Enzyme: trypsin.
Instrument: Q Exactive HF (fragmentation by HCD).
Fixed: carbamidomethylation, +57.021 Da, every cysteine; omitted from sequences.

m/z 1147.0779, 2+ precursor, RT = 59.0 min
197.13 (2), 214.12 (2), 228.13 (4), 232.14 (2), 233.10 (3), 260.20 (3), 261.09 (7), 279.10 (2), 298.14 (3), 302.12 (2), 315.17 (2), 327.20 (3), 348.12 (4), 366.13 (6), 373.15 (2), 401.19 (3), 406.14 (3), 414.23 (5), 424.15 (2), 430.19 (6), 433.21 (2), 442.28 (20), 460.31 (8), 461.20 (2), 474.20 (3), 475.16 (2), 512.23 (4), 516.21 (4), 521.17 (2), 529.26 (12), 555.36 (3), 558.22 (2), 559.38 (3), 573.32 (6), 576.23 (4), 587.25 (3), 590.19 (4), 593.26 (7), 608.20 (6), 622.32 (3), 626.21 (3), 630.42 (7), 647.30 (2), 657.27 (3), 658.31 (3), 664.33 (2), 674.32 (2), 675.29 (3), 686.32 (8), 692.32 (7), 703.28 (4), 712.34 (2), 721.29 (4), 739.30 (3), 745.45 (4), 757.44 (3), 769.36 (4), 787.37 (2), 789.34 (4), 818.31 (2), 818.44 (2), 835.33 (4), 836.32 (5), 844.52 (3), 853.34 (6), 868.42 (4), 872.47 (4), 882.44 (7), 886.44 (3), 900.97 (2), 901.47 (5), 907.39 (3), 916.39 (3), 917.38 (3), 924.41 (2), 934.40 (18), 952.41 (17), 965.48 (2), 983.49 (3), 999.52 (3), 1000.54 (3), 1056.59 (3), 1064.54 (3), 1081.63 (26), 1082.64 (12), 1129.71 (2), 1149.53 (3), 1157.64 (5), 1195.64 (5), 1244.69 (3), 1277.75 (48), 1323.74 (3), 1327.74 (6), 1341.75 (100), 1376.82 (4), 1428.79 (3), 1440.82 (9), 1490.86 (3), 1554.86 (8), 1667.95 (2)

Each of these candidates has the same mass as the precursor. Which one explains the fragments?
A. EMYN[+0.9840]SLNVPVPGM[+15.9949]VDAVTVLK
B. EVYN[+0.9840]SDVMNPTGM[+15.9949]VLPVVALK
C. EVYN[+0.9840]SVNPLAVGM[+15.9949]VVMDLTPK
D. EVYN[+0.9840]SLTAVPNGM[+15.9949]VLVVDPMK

Which one? A, EMYN[+0.9840]SLNVPVPGM[+15.9949]VDAVTVLK.

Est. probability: 95%
Peak identities: 260.20 -> y_2; 460.31 -> y_4; 559.38 -> y_5; 630.42 -> y_6; 745.45 -> y_7; 844.52 -> y_8; 573.32 -> y_11(2+); 1244.69 -> y_12; 1341.75 -> y_13; 1440.82 -> y_14; 1554.86 -> y_15; 1667.95 -> y_16; 261.09 -> b_2; 424.15 -> b_3; 626.21 -> b_5; 739.30 -> b_6; 853.34 -> b_7; 952.41 -> b_8; 1081.63 -> y_11-CH4SO; 1277.75 -> y_13-CH4SO; 1323.74 -> y_13-H2O; 1376.82 -> y_14-CH4SO; 1490.86 -> y_15-CH4SO; 406.14 -> b_3-H2O; 521.17 -> b_4-H2O; 608.20 -> b_5-H2O; 721.29 -> b_6-H2O; 835.33 -> b_7-H2O; 836.32 -> b_7-NH3; 934.40 -> b_8-H2O; 233.10 -> a_2; 924.41 -> a_8; 197.13 -> internal VP; 214.12 -> internal NV; 228.13 -> internal LN; 279.10 -> internal YN[+0.9840]; 302.12 -> internal PGM[+15.9949]; 315.17 -> internal SLN; 327.20 -> internal LNV; 348.12 -> internal YN[+0.9840]S-H2O; 366.13 -> internal YN[+0.9840]S; 401.19 -> internal VPGM[+15.9949]; 414.23 -> internal SLNV; 430.19 -> internal N[+0.9840]SLN; 516.21 -> internal PGM[+15.9949]VD; 587.25 -> internal PGM[+15.9949]VDA